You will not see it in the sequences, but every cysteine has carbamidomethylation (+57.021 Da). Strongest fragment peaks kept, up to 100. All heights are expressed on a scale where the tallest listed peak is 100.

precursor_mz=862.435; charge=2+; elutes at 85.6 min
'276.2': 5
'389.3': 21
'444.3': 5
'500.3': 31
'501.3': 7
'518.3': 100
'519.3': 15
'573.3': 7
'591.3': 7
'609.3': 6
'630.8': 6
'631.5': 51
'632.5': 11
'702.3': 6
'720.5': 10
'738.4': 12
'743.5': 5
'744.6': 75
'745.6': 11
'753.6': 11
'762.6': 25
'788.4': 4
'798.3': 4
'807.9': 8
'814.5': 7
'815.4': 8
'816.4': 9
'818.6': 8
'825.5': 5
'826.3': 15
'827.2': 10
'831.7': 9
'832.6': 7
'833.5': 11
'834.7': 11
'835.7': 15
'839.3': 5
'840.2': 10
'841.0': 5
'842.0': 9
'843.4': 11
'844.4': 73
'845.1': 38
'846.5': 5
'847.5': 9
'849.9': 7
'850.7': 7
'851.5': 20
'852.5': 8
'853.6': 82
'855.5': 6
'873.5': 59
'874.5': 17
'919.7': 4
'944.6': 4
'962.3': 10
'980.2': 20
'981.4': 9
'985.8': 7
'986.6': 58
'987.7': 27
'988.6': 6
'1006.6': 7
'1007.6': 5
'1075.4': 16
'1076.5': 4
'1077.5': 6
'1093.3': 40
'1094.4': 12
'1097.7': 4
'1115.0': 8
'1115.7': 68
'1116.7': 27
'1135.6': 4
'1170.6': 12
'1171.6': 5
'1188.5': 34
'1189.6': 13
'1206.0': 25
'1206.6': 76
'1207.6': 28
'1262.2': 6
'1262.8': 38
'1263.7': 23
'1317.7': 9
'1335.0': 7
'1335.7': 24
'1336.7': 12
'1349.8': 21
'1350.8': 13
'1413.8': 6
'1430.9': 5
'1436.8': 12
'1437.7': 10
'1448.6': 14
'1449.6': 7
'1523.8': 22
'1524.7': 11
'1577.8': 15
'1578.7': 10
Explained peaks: {"y(2) +EK": 276.2, "y(3) +I": 389.3, "y(4) +E": 518.3, "y(5) +L": 631.5, "y(6) +L": 744.6, "y(7) +E": 873.5, "y(8) +L": 986.6, "y(9) +E": 1115.7, "y(10) +F": 1262.8, "y(11) +S": 1349.8, "y(12) +S": 1436.8, "y(13) +S": 1523.8, "y(13)(2+)": 762.6, "b(6)": 609.3, "b(7) +E": 738.4, "b(8) +L": 851.5, "b(11) +ELL": 1206.6, "b(12) +E": 1335.7, "b(14) +IE": 1577.8, "y(4)-H2O": 500.3, "y(7)-H2O": 855.5, "y(9)-H2O": 1097.7, "y(13)-H2O(2+)": 753.6, "b(5)-H2O": 444.3, "b(6)-H2O": 591.3, "b(8)-H2O": 833.5, "b(12)-H2O": 1317.7, "b(13)-H2O": 1430.9, "precursor-H2O(2+)": 853.6, "y(4) isotope": 519.3, "y(5) isotope": 632.5, "y(6) isotope": 745.6, "b(8) isotope": 852.5, "y(7) isotope": 874.5, "y(8) isotope": 987.7, "y(9) isotope": 1116.7, "b(11) isotope": 1207.6, "y(10) isotope": 1263.7, "b(12) isotope": 1336.7, "y(11) isotope": 1350.8, "y(12) isotope": 1437.7, "y(13) isotope": 1524.7, "b(14) isotope": 1578.7}
Candidate sequences:
  AESSSFELELLEIEK (prob. 99%)
Modifications: none; Chemical formula: C76H122N16O29; Bonds covered: 13 of 14; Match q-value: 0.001; Protein: C4-type zinc ribbon domain-containing protein (BB_0713, O51655); Position in protein: 141-155; Organism: Borreliella burgdorferi

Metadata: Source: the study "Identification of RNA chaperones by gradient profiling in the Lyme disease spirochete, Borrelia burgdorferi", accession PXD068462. The origin of the sample is Borreliella burgdorferi. Gradient profiling of Borrelia burgdorferi lysate on a glycerol gradient to find RNA-binding proteins that co-sediment with small RNAs and nascent mRNAs. Proteins in each gradient fraction of one lysate were identified by label-free LC-MS/MS; candidate proteins were then tested for RNA chaperone activity in vitro. Sample conditions: run type: fraction series; strain: B31-5A4; material: cell lysate; medium: BSK-II medium; extract: glycerol gradient 10-40% fraction; fraction: fraction 5. Enzymatic digestion was performed using trypsin. Which instrument and fragmentation? LTQ Orbitrap Velos and CID. MS2 resolution: low (0.5 m/z tolerance).